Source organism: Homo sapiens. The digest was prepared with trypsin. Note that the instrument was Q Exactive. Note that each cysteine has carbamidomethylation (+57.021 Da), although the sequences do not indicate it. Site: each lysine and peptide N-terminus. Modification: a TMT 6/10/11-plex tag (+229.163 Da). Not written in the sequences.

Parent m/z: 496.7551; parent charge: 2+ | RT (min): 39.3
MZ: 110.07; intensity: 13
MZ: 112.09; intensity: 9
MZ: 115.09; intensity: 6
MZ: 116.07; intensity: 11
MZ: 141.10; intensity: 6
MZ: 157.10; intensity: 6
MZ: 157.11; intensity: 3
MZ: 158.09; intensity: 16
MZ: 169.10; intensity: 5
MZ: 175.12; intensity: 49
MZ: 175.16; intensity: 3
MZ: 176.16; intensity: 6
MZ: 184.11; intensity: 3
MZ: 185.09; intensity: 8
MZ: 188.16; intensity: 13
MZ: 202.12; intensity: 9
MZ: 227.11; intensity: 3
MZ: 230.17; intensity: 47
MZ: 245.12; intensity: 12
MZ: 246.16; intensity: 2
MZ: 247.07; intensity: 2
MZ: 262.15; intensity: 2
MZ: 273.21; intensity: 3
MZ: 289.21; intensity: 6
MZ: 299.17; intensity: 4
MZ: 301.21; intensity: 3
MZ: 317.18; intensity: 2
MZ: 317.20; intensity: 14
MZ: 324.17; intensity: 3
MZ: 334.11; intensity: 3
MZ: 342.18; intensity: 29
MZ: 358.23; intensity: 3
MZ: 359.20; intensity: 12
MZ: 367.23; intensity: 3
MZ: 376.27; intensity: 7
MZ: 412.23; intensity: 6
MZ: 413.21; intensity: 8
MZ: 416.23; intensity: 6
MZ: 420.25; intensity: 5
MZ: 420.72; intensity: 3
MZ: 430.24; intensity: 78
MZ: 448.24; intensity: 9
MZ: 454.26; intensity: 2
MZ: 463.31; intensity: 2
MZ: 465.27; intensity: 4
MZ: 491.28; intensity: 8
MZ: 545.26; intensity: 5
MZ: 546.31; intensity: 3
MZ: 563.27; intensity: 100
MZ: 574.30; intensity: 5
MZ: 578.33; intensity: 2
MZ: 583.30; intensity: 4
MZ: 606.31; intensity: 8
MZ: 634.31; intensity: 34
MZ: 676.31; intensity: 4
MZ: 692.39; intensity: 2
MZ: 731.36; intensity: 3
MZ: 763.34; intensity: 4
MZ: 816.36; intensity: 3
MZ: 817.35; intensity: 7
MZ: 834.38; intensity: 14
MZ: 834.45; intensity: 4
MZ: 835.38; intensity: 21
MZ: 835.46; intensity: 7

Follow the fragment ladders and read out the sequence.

Converting the precursor at m/z 496.7551 (2+) to neutral mass gives 991.496 Da.

y ions, from the C-terminus, starting at water plus a proton (19.018):
y1 175.12: +156.10 = R
y2 262.15: +87.03 = S
y3 359.20: +97.05 = P
y4 430.24: +71.04 = A
y5 545.26: +115.02 = D
y6 676.31: +131.05 = M
Last y ion to MH+: 316.19 = S with the terminal +229.16

b-ion series, N-terminus onward, starting at 1.007 (a proton):
b1 317.20: +316.19 = S with the terminal +229.16
b2 448.24: +131.04 = M
b3 563.27: +115.03 = D
b4 634.31: +71.04 = A
b5 731.36: +97.05 = P
Subtract the last b ion from the whole peptide (MH+, less water): 243.13 = maybe R + S; order not shown

This spectrum was matched to SMDAPSR, which has a computed mass of 991.496 Da.

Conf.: 99%
Explained peaks:
175.12  y1+
262.15  y2+
359.20  y3+
430.24  y4+
545.26  y5+
676.31  y6+
317.20  b1+
448.24  b2+
563.27  b3+
634.31  b4+
731.36  b5+
157.11  y1-H2O+
158.09  y1-NH3+
245.12  y2-NH3+
342.18  y3-NH3+
412.23  y4-H2O+
413.21  y4-NH3+
289.21  a1+
420.25  a2+
606.31  a4+
141.10  internal-AP-CO
157.10  internal-PS-CO
169.10  internal-AP
185.09  internal-PS
247.07  internal-MD
112.09  imm R-NH3
230.17  intact tag